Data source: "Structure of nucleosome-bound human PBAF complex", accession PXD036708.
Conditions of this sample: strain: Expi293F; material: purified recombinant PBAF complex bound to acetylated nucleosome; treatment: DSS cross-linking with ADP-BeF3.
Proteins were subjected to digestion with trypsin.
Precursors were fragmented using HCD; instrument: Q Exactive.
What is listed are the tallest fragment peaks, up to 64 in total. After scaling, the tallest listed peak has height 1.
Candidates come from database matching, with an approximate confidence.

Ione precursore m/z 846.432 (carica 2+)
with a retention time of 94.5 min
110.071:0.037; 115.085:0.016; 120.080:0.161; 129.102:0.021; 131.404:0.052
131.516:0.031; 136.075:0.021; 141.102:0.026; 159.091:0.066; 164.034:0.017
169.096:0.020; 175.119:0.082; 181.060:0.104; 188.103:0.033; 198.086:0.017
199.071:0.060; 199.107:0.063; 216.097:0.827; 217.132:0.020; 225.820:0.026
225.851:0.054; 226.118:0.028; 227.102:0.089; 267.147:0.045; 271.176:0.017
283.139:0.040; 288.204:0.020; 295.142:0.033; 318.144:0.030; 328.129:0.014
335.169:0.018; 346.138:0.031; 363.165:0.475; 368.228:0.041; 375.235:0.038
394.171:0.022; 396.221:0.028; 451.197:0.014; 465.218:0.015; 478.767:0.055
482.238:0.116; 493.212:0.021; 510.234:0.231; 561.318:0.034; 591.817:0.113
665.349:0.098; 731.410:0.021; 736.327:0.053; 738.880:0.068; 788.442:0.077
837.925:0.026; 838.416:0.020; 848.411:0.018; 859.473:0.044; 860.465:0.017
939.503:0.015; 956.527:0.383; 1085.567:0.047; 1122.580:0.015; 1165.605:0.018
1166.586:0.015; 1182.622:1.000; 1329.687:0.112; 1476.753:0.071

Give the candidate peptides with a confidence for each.
SQFFPEPAGGLWSIR (0.90)

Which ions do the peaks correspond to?
120.08 = imm(F), 141.10 = PA-CO internal, 159.09 = imm(W), 169.10 = PA internal, 175.12 = y1, 188.10 = a2, 198.09 = b2-H2O, 199.07 = b2-NH3, 199.11 = PE-CO internal, 216.10 = b2, 226.12 = PAG internal, 227.10 = PE internal, 267.15 = FF-CO internal, 271.18 = y2-NH3, 283.14 = PAGG internal, 288.20 = y2, 295.14 = FF internal, 335.17 = a3, 346.14 = b3-NH3, 363.17 = b3, 375.24 = y3, 396.22 = PAGGL internal, 478.77 = y9²⁺, 482.24 = a4, 493.21 = b4-NH3, 510.23 = b4, 561.32 = y4, 591.82 = y11²⁺, 665.35 = y12²⁺, 731.41 = y6, 736.33 = b6, 738.88 = y13²⁺, 788.44 = y7, 837.93 = precursor-NH3²⁺, 859.47 = y8, 939.50 = y9-NH3, 956.53 = y9, 1085.57 = y10, 1165.61 = y11-NH3, 1182.62 = y11, 1329.69 = y12, 1476.75 = y13

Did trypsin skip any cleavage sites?
There are none.

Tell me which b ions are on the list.
b2, b3, b4 and b6.

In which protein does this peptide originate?
Chromatin-remodeling ATPase INO80 (INO80, Q9ULG1), residues 1066 to 1080.